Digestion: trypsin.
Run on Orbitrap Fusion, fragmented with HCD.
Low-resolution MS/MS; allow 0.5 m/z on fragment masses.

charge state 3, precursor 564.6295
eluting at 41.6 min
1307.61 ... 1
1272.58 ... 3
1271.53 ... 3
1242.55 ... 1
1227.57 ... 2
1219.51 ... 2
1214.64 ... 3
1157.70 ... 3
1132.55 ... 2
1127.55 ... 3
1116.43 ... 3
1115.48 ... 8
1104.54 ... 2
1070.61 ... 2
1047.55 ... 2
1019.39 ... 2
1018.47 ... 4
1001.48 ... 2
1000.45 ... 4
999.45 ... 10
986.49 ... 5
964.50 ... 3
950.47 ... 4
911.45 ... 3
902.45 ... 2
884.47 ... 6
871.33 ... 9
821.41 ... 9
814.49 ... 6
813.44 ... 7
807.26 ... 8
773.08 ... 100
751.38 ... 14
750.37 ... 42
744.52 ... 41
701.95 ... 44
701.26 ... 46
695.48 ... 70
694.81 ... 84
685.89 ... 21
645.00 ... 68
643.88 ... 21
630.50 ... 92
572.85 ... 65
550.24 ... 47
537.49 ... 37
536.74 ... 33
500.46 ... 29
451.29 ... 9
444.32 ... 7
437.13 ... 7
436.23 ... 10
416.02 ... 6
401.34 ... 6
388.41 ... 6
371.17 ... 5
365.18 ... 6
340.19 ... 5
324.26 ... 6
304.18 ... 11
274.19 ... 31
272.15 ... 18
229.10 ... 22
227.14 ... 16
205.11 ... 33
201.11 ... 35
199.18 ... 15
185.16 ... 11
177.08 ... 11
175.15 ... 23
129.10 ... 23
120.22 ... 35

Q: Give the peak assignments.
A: 175.15 is y(1)+, 274.19 is y(2)+, 572.85 is y(11)++, 630.50 is y(12)++, 694.81 is y(13)++, 744.52 is y(14)++, 773.08 is y(15)++, 205.11 is b(2)+, 304.18 is b(3)+, 813.44 is y(7)-NH3+, 884.47 is y(8)-NH3+, 1070.61 is y(10)-NH3+, 685.89 is y(13)-H2O++, 1272.58 is b(13)-NH3+, 750.37 is b(15)-H2O++, 177.08 is a(2)+, 451.29 is y(8)++ or b(10)-H2O++, 120.22 is F immonium

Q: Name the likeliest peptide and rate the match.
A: FGVEDGSVAGLRTEVR
ID confidence: 0.99

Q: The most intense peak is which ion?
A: The ion at m/z 773.08 is y(15)++, corresponding to the last 15 residues (GVEDGSVAGLRTEVR), charge 2+.